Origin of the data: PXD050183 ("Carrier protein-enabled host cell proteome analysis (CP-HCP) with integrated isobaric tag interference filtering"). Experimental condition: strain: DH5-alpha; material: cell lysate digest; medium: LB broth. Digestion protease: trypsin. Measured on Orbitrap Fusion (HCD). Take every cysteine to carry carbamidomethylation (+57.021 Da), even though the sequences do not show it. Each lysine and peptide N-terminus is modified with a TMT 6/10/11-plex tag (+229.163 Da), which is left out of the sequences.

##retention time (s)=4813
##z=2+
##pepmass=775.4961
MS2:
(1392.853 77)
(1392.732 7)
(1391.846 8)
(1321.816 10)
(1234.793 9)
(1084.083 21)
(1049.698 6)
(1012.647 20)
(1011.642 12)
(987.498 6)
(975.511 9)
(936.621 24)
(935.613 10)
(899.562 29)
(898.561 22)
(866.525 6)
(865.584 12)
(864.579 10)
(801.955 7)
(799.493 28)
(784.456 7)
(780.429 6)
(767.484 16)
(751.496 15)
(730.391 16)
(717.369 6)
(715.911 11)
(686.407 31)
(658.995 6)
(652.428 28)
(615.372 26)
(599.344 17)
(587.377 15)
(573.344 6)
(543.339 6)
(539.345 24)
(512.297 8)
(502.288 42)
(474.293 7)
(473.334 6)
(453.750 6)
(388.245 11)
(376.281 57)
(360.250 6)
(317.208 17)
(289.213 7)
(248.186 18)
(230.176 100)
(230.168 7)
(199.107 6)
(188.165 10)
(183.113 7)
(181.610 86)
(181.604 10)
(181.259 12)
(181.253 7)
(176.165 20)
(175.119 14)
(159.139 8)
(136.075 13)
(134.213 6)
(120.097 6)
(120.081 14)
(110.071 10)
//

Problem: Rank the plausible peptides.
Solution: SANIALVLYK
Estimated probability: 0.99

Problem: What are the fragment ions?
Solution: 376.281 is y1, 502.288 is b3, 686.407 is b5, 652.428 is y3, 799.493 is b6, 615.372 is b4, 539.345 is y2, 898.561 is b7, 317.208 is b1, 751.496 is y4, 587.377 is a4, 136.075 is imm Y, 1011.642 is b8, 388.245 is b2, 864.579 is y5, 935.613 is y6, 289.213 is a1, 474.293 is a3, 360.250 is a2

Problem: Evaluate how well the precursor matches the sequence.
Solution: Against the calculated m/z of 775.4895, the error is +8.5 ppm.

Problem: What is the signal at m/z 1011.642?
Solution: At m/z 1011.642: b8, corresponding to the first 8 residues (SANIALVL), charge 1+.